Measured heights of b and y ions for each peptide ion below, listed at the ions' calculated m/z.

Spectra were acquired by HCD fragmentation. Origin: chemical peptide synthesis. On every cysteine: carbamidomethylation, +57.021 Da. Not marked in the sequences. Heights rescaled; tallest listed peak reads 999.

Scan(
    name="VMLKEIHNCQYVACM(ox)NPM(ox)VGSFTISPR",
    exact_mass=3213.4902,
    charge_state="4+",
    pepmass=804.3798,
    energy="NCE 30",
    msms=[(175.119, 80, "y1"), (231.116, 120, "b2"), (272.172, 120, "y2"), (359.204, 200, "y3"), (472.295, 100, "b4"), (483.265, 40, "b8++"), (563.281, 20, "b9++"), (573.336, 200, "y5"), (601.338, 40, "b5"), (604.311, 639, "y11++"), (627.310, 120, "b10++"), (669.968, 40, "b16+++"), (702.319, 60, "b17+++"), (708.842, 240, "b11++"), (714.422, 60, "b6"), (720.404, 180, "y6"), (758.376, 260, "b12++"), (793.895, 320, "b13++"), (807.436, 220, "y7"), (851.481, 80, "b7"), (864.457, 999, "y8"), (873.910, 140, "b14++"), (947.428, 100, "b15++"), (963.526, 539, "y9"), (965.524, 80, "b8"), (1004.449, 340, "b16++"), (1110.561, 80, "y10"), (1207.614, 160, "y11"), (1253.613, 40, "b10"), (1416.676, 40, "b11"), (1515.745, 80, "b12"), (1586.782, 40, "b13")]
)

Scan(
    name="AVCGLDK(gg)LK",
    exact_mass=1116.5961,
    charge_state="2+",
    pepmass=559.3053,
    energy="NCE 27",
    msms=[(147.113, 180, "y1"), (171.113, 290, "b2"), (260.197, 50, "y2"), (331.143, 170, "b3"), (388.165, 30, "b4"), (474.253, 999, "y7++"), (502.335, 70, "y3"), (523.787, 90, "y8++"), (617.362, 220, "y4"), (730.446, 120, "y5"), (787.467, 539, "y6"), (947.498, 889, "y7"), (971.498, 50, "b8")]
)

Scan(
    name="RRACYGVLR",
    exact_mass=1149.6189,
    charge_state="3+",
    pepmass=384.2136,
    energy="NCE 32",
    msms=[(157.108, 110, "b2++"), (175.119, 869, "y1"), (192.627, 20, "b3++"), (272.642, 30, "b4++"), (288.203, 340, "y2"), (354.174, 30, "b5++"), (382.685, 450, "b6++"), (387.271, 180, "y3"), (432.219, 380, "b7++"), (444.293, 999, "y4"), (488.761, 100, "b8++"), (497.766, 140, "y8++"), (607.356, 310, "y5"), (764.362, 40, "b6"), (767.387, 60, "y6"), (838.424, 110, "y7"), (863.430, 50, "b7")]
)

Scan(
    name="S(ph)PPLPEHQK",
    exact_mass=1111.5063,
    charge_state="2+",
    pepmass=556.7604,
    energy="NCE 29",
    msms=[(147.113, 140, "y1"), (265.058, 10, "b2"), (275.171, 80, "y2"), (362.111, 30, "b3"), (376.208, 20, "y6++"), (412.230, 120, "y3"), (424.735, 150, "y7++"), (473.261, 589, "y8++"), (475.195, 30, "b4"), (541.273, 30, "y4"), (638.326, 999, "y5"), (751.410, 859, "y6"), (848.462, 879, "y7")]
)

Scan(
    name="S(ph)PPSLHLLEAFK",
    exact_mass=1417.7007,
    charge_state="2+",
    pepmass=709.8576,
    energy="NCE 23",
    msms=[(147.113, 20, "y1"), (294.181, 20, "y2"), (365.218, 40, "y3"), (494.261, 10, "y4"), (577.832, 90, "y10++"), (607.345, 10, "y5"), (626.358, 999, "y11++"), (720.429, 20, "y6"), (857.488, 30, "y7"), (970.572, 10, "y8"), (1054.497, 20, "b9"), (1057.604, 20, "y9"), (1125.534, 10, "b10"), (1154.657, 20, "y10"), (1272.602, 10, "b11")]
)

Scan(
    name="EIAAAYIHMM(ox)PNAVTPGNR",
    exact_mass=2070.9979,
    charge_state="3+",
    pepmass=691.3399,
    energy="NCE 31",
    msms=[(175.119, 160, "y1"), (222.122, 90, "y4++"), (243.134, 470, "b2"), (272.646, 30, "y5++"), (289.162, 30, "y2"), (314.171, 110, "b3"), (346.183, 100, "y3"), (385.208, 30, "b4"), (435.229, 30, "b8++"), (443.236, 879, "y4"), (463.246, 110, "y9++"), (544.284, 859, "y5"), (643.352, 430, "y6"), (670.814, 559, "y12++"), (714.389, 290, "y7"), (727.356, 200, "y13++"), (808.887, 250, "y14++"), (828.432, 90, "y8"), (844.406, 330, "y15++"), (879.924, 260, "y16++"), (915.443, 619, "y17++"), (925.485, 999, "y9"), (1072.520, 260, "y10"), (1203.561, 200, "y11"), (1340.620, 180, "y12")]
)

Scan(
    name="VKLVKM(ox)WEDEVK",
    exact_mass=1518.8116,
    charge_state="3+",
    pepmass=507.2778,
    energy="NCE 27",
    msms=[(147.113, 110, "y1"), (228.171, 180, "b2"), (246.181, 180, "y2"), (341.255, 80, "b3"), (375.224, 50, "y3"), (440.323, 30, "b4"), (476.708, 20, "y7++"), (490.251, 60, "y4"), (540.755, 270, "y8++"), (568.418, 20, "b5"), (573.305, 30, "b9++"), (590.289, 240, "y9++"), (619.293, 60, "y5"), (637.826, 110, "b10++"), (646.831, 999, "y10++"), (687.360, 10, "b11++"), (710.879, 320, "y11++"), (805.373, 90, "y6"), (952.408, 80, "y7"), (1080.503, 60, "y8")]
)

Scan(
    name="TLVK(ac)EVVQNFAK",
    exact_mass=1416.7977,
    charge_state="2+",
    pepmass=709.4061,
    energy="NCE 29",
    msms=[(147.113, 60, "y1"), (215.139, 869, "b2"), (218.150, 90, "y2"), (314.207, 150, "b3"), (365.218, 70, "y3"), (479.261, 180, "y4"), (484.313, 140, "b4"), (552.806, 340, "y9++"), (602.340, 450, "y10++"), (607.320, 280, "y5"), (613.356, 120, "b5"), (658.882, 30, "y11++"), (706.388, 450, "y6"), (712.424, 80, "b6"), (805.457, 500, "y7"), (811.492, 40, "b7"), (934.499, 999, "y8"), (939.551, 10, "b8"), (1053.594, 10, "b9"), (1104.605, 859, "y9"), (1200.662, 20, "b10"), (1203.673, 400, "y10")]
)

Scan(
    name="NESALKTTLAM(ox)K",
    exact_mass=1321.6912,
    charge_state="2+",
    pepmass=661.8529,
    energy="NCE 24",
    msms=[(244.093, 500, "b2"), (294.148, 250, "y2"), (540.310, 999, "y10++"), (680.365, 500, "y6"), (808.460, 500, "y7"), (921.544, 250, "y8"), (1079.613, 500, "y10")]
)

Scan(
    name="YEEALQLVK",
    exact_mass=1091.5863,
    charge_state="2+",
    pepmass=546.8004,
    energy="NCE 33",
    msms=[(147.113, 840, "y1"), (244.166, 116, "y4++"), (246.181, 261, "y2"), (293.113, 622, "b2"), (359.265, 261, "y3"), (487.324, 203, "y4"), (600.408, 232, "y5"), (671.445, 304, "y6"), (800.488, 999, "y7"), (929.530, 492, "y8")]
)

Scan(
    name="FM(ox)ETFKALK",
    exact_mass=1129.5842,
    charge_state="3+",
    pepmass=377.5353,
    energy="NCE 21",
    msms=[(147.113, 140, "y1"), (230.168, 30, "y4++"), (260.197, 40, "y2"), (295.111, 100, "b2"), (303.702, 30, "y5++"), (331.234, 180, "y3"), (354.226, 90, "y6++"), (400.686, 10, "b6++"), (418.747, 310, "y7++"), (424.154, 40, "b3"), (436.205, 60, "b7++"), (459.329, 80, "y4"), (492.265, 999, "y8++"), (525.201, 70, "b4"), (606.397, 40, "y5"), (672.270, 20, "b5"), (707.445, 50, "y6"), (871.402, 40, "b7")]
)

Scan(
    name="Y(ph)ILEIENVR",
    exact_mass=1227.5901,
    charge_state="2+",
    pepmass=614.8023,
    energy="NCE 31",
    msms=[(175.119, 70, "y1"), (274.187, 30, "y2"), (357.121, 490, "b2"), (388.230, 120, "y3"), (436.745, 30, "y7++"), (470.205, 140, "b3"), (517.273, 400, "y4"), (599.248, 90, "b4"), (630.357, 669, "y5"), (759.400, 799, "y6"), (872.484, 999, "y7"), (985.568, 10, "y8")]
)